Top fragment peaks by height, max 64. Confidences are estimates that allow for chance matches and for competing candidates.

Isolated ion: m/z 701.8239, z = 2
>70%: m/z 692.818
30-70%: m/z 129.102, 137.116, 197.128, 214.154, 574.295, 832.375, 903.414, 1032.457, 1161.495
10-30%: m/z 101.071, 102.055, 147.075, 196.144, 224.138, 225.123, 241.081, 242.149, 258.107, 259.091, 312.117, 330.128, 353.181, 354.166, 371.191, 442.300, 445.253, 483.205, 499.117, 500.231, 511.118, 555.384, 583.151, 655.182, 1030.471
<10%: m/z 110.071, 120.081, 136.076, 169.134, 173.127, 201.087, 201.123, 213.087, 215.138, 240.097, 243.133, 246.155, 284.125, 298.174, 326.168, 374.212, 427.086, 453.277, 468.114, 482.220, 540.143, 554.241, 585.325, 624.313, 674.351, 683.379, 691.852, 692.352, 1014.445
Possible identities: {"QLEEAEEEAQRA": "almost certain, 99%"}
Mass error: -2.8 ppm | Intensity explained: 63% | Measured neutral mass: 1401.633 Da | Residues the ladder does not order: Q1-L2, R11-A12
Labelled peaks:
m/z 246.155: y2
m/z 374.212: y3
m/z 445.253: y4
m/z 574.295: y5
m/z 832.375: y7
m/z 903.414: y8
m/z 1032.457: y9
m/z 1161.495: y10
m/z 242.149: b2
m/z 371.191: b3
m/z 500.231: b4
m/z 1014.445: y9-H2O
m/z 224.138: b2-H2O
m/z 225.123: b2-NH3
m/z 353.181: b3-H2O
m/z 354.166: b3-NH3
m/z 482.220: b4-H2O
m/z 483.205: b4-NH3
m/z 554.241: b5-NH3
m/z 101.071: a1
m/z 214.154: a2
m/z 692.818: parent-H2O(2+)
m/z 201.087: int EA
m/z 215.138: int LE-CO
m/z 241.081: int EE-H2O
m/z 243.133: int LE
m/z 259.091: int EE
m/z 312.117: int EEA-H2O
m/z 330.128: int EEA
m/z 102.055: imm(E)

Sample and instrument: This one is from Homo sapiens. Tandem mass spectra were obtained by HCD.